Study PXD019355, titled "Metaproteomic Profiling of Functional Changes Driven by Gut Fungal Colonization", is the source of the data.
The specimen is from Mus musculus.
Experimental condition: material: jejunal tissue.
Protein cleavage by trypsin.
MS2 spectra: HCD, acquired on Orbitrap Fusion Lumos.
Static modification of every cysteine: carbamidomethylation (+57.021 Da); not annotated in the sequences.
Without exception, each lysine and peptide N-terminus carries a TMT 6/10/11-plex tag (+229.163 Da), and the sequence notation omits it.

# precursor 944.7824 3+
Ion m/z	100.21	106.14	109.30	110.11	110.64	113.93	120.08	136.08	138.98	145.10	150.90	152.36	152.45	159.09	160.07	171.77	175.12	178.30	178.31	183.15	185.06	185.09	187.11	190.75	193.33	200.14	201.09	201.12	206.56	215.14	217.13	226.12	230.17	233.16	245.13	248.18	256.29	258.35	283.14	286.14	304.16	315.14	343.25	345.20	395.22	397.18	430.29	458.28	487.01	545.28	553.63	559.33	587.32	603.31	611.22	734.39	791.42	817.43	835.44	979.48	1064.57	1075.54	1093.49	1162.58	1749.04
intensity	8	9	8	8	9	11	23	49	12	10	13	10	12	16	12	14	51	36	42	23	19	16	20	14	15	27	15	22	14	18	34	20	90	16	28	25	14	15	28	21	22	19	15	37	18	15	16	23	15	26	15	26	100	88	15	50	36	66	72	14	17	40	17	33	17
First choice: DLEFTIYDDDDVSPFLDGLEER [90%]
Mods: only the fixed ones; Chemical formula: C123[13C]4H187N26[15N]O46; Calculated monoisotopic mass: 2831.3228 Da; Intensity explained: 56%; Backbone bonds with an ion: 10 of 21; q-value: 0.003; Taxon: Mus musculus; Precursor neutral mass: 2831.325 Da
Explained peaks: 120.08 = F immonium; 136.08 = Y immonium; 175.12 = y(1); 185.09 = int(SP); 187.11 = int(VS); 215.14 = int(TI); 217.13 = int(PF-CO); 230.17 = whole tag; 245.13 = int(PF); 286.14 = int(LDG); 304.16 = y(2); 345.20 = b(1); 430.29 = a(2); 458.28 = b(2); 559.33 = a(3); 587.32 = b(3); 603.31 = y(5); 734.39 = b(4); 817.43 = b(5)-H2O; 835.44 = b(5); 1075.54 = y(9); 1162.58 = y(10)